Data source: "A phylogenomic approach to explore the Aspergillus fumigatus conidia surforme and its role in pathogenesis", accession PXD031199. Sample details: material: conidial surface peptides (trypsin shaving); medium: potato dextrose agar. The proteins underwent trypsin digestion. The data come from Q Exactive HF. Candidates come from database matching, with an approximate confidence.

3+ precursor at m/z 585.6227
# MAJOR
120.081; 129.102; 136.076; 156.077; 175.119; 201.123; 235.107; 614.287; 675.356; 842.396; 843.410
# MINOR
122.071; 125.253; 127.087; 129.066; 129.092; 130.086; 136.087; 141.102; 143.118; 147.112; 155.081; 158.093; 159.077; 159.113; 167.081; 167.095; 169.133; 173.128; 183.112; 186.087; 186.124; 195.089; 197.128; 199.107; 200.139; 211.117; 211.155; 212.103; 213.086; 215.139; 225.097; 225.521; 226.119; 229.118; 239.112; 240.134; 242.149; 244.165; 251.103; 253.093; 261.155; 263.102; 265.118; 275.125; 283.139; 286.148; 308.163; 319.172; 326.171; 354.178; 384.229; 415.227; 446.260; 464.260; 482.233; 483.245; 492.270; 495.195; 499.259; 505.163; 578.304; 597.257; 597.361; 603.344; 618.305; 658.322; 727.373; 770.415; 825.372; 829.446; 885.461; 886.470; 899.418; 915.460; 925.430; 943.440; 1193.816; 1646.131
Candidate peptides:
#1 RVQDDIDTHPNAAFR | secure, 99%
Molecular formula: C74H115N25O25; Theoretical neutral mass: 1753.8496 Da; Precursor error: -1.9 ppm; Intensity explained: 38%; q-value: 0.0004; Order taken from the database: R1-Q3, A12-F14
Marked peaks: 120.081 b2-NH3++; 158.093 y1-NH3+; 175.119 y1+; 283.139 internal-PNA; 354.178 internal-PNAA; 384.229 b3+; 464.260 y4+; 482.233 b4-NH3+; 499.259 b4+; 578.304 y5+; 597.257 b5-NH3+; 614.287 b5+; 658.322 y6-NH3+; 675.356 y6+; 727.373 b6+; 825.372 b7-NH3+; 842.396 b7+; 925.430 b8-H2O+; 943.440 b8+